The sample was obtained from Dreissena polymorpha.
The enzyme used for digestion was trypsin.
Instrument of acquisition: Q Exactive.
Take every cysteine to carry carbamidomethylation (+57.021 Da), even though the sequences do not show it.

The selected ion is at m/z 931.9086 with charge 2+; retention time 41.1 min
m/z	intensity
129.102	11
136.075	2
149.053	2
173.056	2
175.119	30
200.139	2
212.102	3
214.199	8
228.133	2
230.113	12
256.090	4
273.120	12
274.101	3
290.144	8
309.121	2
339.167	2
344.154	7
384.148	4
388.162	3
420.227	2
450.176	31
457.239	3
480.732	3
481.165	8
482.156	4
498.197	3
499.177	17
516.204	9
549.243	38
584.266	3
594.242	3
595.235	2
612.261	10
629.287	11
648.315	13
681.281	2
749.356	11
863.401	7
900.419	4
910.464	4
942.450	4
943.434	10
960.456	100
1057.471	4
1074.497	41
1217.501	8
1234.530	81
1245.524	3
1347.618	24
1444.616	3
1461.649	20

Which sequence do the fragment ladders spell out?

From precursor m/z 931.9086 and charge 2+, the neutral mass comes to 1861.803 Da.

The y ladder begins at 19.018 (water plus a proton) and is read from the C-terminus:
y1 175.119: +156.101 = R
y2 290.144: +115.025 = D
y3 450.176: +160.032 = C(+57.02)
y4 549.243: +99.067 = V
y5 648.315: +99.072 = V
y6 749.356: +101.041 = T
y7 863.401: +114.045 = N
y8 960.456: +97.055 = P
y9 1074.497: +114.041 = N
y10 1234.530: +160.033 = C(+57.02)
y11 1347.618: +113.088 = L/I
y12 1461.649: +114.031 = N
Going from the last y ion to the whole peptide (MH+): 401.16 = an unread stretch

b ions read from the N-terminal end; the starting point is a proton (1.007):
b2 173.056: +172.049 = a mass that would fit D + G
b3 274.101: +101.045 = T
b5 516.204: +242.103 = a mass that would fit N + Q
b6 629.287: +113.083 = L/I

Between the cleavages of b 274.101 and y 1461.649, by the precursor mass: 128.07 = Q

From these steps alone: [gap 172.049]TQNLCNPNTVVCDR. L = Leu or Ile.

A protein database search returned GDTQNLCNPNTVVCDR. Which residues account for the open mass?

The gap of 172.049 is GD, calculated 172.048.
Whole peptide: calculated 1861.805 Da, measured 1861.803.

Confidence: 0.99
Peak assignments: b2 = 173.056; y1 = 175.119; internal NL-CO = 200.139; internal NP = 212.102; internal NL = 228.133; internal TQ = 230.113; b3-H2O = 256.090; y2-NH3 = 273.120; b3 = 274.101; y2 = 290.144; internal TQN = 344.154; b4-H2O = 384.148; internal NLC = 388.162; y3 = 450.176; internal TQNL = 457.239; y8 2+ = 480.732; b5-H2O = 498.197; b5-NH3 = 499.177; b5 = 516.204; y4 = 549.243; b6-NH3 = 612.261; b6 = 629.287; y5 = 648.315; y6 = 749.356; y7 = 863.401; y8-H2O = 942.450; y8-NH3 = 943.434; y8 = 960.456; y9-NH3 = 1057.471; y9 = 1074.497; y10-NH3 = 1217.501; y10 = 1234.530; y11 = 1347.618; y12-NH3 = 1444.616; y12 = 1461.649